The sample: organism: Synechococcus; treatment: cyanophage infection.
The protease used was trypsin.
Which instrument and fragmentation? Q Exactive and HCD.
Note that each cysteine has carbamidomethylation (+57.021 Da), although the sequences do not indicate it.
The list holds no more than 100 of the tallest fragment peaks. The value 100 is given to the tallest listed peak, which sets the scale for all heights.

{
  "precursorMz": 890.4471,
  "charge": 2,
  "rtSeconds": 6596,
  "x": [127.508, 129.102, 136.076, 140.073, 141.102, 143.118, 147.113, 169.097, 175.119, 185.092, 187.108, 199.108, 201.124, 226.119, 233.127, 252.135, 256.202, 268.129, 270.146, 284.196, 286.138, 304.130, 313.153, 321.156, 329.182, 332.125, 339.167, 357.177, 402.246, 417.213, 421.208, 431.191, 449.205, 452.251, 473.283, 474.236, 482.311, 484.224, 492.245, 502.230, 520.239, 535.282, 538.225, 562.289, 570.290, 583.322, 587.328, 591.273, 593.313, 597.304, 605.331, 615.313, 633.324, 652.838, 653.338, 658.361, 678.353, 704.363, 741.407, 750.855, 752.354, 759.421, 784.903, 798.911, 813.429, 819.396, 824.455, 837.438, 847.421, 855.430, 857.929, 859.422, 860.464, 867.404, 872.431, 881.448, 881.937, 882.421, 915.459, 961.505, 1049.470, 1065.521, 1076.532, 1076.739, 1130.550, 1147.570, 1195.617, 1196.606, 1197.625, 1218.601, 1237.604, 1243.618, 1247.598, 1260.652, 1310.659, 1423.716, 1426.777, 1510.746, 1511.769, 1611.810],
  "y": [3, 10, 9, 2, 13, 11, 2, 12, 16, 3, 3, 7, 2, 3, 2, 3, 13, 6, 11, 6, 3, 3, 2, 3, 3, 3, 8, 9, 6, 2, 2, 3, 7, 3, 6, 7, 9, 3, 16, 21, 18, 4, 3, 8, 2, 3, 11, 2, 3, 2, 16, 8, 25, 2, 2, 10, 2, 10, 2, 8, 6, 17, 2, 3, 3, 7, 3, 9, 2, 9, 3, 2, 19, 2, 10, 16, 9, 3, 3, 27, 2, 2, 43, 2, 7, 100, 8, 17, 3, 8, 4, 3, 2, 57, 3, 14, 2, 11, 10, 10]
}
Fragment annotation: 175.119 = y1 +R, 402.246 = y3 +QV, 473.283 = y4 +A, 587.328 = y5 +N, 658.361 = y6 +A, 759.421 = y7 +T, 860.464 = y8 +T, 961.505 = y9 +T, 1076.532 = y10 +D, 1147.570 = y11 +A, 1260.652 = y12 +I, 1423.716 = y13 +Y, 1510.746 = y14 +S, 1611.810 = y15 +T, 169.097 = b2 +AP, 270.146 = b3 +T, 357.177 = b4 +S, 520.239 = b5 +Y, 633.324 = b6 +I, 704.363 = b7 +A, 819.396 = b8 +D, 570.290 = y5-17, 741.407 = y7-18, 1130.550 = y11-17, 1243.618 = y12-17, 252.135 = b3-18, 339.167 = b4-18, 502.230 = b5-18, 615.313 = b6-18, 141.102 = a2, 329.182 = a4, 492.245 = a5, 605.331 = a6, 881.448 = p-18^2, 881.937 = p-17^2, 199.108 = internal PT, 268.129 = internal PTS-18, 286.138 = internal PTS, 449.205 = internal PTSY, 562.289 = internal PTSYI, 136.076 = imm. Y
Top hit: APTSYIADTTTANAQVR
Match probability: 0.99
Calculated monoisotopic mass: 1778.8799 Da | Intensity explained: 70% | Measured neutral mass: 1778.880 Da